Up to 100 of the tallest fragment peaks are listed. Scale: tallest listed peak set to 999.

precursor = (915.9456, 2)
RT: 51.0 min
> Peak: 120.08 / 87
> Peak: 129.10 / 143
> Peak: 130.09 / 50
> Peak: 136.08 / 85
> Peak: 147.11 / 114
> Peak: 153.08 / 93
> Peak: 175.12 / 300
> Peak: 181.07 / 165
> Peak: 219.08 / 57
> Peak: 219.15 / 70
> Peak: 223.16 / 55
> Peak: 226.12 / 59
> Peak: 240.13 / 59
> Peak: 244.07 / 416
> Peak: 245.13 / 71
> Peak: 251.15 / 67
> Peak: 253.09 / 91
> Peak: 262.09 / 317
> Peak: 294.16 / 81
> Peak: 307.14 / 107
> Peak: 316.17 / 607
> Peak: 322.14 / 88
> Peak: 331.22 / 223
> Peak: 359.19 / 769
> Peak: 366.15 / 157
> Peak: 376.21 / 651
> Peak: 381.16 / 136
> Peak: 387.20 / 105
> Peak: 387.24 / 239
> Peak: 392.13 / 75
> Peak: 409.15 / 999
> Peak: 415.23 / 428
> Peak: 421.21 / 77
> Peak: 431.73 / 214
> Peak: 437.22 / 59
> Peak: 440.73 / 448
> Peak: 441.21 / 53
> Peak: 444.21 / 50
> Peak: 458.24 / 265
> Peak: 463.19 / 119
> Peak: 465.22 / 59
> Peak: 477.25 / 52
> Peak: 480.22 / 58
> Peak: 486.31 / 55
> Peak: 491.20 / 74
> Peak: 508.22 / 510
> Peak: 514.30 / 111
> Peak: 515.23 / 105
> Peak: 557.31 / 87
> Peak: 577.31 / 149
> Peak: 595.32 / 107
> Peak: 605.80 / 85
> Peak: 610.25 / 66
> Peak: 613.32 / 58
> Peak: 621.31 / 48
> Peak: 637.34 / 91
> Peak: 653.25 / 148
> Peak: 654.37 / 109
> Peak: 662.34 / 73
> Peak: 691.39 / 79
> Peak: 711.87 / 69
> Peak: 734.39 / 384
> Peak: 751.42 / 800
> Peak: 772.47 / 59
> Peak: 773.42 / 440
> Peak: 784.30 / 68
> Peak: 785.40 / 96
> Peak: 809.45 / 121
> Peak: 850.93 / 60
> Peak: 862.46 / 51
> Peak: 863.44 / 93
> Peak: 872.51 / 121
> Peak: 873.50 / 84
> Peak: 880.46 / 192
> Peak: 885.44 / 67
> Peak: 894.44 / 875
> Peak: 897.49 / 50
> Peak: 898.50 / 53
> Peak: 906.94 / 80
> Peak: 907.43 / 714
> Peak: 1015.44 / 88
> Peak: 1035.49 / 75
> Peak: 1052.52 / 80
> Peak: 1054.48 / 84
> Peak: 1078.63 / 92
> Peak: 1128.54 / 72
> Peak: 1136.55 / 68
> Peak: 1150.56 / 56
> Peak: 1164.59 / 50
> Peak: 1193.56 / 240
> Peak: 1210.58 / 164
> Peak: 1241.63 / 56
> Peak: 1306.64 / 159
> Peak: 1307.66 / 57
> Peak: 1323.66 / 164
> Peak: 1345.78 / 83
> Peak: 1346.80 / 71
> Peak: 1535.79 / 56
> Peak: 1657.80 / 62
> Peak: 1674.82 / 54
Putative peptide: [Carbamyl]-SMFVLGTGDEPPPERR
P(correct): 99%
Other candidates: -
PTMs: carbamylation on the N-terminus
Formula: C78H123N23O26S
Theoretical neutral mass: 1829.8730 Da
Backbone bonds with an ion: 12 of 15
Source protein: Myoferlin (MYOF, Q9NZM1)
Species: Homo sapiens
Precursor neutral mass: 1829.877 Da
Stretches of unproven order: G6-T7, G8-D9, P13-E14
Annotation: b3 (409.15) | y6 (751.42) | p-NH3²⁺ (907.43) | b4 (508.22) | b2-H2O (244.07) | y6-NH3 (734.39) | b2 (262.09) | y1 (175.12) | y11-NH3 (1193.56) | y2 (331.22) | y7 (880.46) | y12 (1323.66) | y11 (1210.58) | y12-NH3 (1306.64) | int. PPPER (577.31) | a3 (381.16) | y5 (654.37) | y14²⁺ (785.40) | y7-NH3 (863.44) | y5-NH3 (637.34) | Imm-F (120.08) | y4 (557.31) | y11²⁺ (605.80) | y9 (1052.52) | p-H2O²⁺ (906.94) | int. EPPP (421.21) | y9-NH3 (1035.49) | y12²⁺ (662.34) | y13²⁺ (711.87) | y15²⁺ (850.93) | y7-H2O (862.46) | b5 (621.31)

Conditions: The material is from Homo sapiens. Conditions of this sample: clinical group: histologically normal; time: adult; material: monocytes; extract: basic reversed-phase peptide fractionation; method: basic reversed-phase fractionation, LTQ Orbitrap Elite; fraction: 12. Fragmentation method: HCD.